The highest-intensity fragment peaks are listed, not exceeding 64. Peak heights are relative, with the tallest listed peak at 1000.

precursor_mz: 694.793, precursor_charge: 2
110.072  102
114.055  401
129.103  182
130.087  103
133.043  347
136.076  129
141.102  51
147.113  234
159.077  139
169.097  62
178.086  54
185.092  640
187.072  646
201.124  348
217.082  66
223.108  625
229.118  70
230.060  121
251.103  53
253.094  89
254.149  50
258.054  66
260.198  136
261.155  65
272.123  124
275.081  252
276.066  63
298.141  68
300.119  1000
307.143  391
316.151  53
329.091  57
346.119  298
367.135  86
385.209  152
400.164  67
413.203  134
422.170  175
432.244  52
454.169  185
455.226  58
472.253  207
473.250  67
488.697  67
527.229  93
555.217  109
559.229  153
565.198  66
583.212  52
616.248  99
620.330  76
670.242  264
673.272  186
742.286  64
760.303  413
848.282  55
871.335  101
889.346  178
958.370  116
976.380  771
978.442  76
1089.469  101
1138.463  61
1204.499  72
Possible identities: {"[+42.0106]-AADISESGGHDC[+57.0215]K": "99%"}
Intensity explained: 69%; Cleavages seen: 12 of 12; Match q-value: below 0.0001
Matched peaks:
| m/z | ion |
|---|---|
| 300.119 | b3 |
| 976.380 | y9 |
| 187.072 | int(AD) |
| 185.092 | b2 |
| 760.303 | y7 |
| 114.055 | b1 |
| 307.143 | y2 |
| 201.124 | int(IS) |
| 133.043 | immonium C(cam) |
| 147.113 | y1 |
| 673.272 | y6 |
| 129.103 | y1-H2O |
| 889.346 | y8 |
| 422.170 | y3 |
| 559.229 | y4 |
| 385.209 | a4 |
| 159.077 | int(AD-CO) |
| 413.203 | b4 |
| 272.123 | a3 |
| 958.370 | y9-H2O |
| 130.087 | y1-NH3 |
| 110.072 | immonium H |
| 871.335 | y8-H2O |
| 1089.469 | y10 |
| 616.248 | y5 |
| 253.094 | int(HD) |
| 367.135 | int(GGHD) |
| 1204.499 | y11 |
| 229.118 | int(DI) |
| 298.141 | int(DIS-H2O) |
| 488.697 | y9++ |
| 217.082 | int(SE) |
| 276.066 | int(DC[+57.0215]) |
| 316.151 | int(DIS) |

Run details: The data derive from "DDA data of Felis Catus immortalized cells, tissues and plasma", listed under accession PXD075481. The sample is from Felis catus. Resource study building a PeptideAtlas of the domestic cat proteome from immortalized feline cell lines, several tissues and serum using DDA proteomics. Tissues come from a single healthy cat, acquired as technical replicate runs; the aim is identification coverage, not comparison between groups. Cleaved with trypsin. Acquisition details: instrument Q Exactive HF, fragmentation HCD.